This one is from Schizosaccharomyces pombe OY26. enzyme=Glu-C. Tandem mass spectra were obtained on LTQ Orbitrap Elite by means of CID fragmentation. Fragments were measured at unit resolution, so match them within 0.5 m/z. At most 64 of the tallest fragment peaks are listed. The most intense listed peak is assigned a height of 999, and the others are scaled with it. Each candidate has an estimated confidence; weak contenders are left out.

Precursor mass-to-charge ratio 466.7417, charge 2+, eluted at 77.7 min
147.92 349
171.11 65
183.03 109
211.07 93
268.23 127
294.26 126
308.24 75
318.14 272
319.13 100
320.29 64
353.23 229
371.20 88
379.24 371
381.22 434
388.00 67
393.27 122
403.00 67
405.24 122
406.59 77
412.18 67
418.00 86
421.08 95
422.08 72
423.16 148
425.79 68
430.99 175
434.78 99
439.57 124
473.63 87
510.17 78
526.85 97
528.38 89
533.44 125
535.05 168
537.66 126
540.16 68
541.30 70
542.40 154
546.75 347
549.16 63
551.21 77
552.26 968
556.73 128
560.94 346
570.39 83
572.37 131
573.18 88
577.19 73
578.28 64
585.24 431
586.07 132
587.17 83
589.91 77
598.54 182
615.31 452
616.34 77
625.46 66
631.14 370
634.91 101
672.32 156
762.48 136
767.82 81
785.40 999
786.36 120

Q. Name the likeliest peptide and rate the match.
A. VAPLSM[Oxidation]GIE
Assignment confidence: 90%
Next best: M[Oxidation]GLAPSVIE (10%)
Different peptides fit this precursor.

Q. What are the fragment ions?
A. 147.92: y1, 318.14: y3, 552.26: y5, 762.48: y7, 171.11: b2, 268.23: b3, 381.22: b4, 615.31: b6, 672.32: b7, 785.40: b8, 353.23: a4, 616.34: b6 isotope, 786.36: b8 isotope

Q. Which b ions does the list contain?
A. b2, b3, b4, b6, b7 and b8.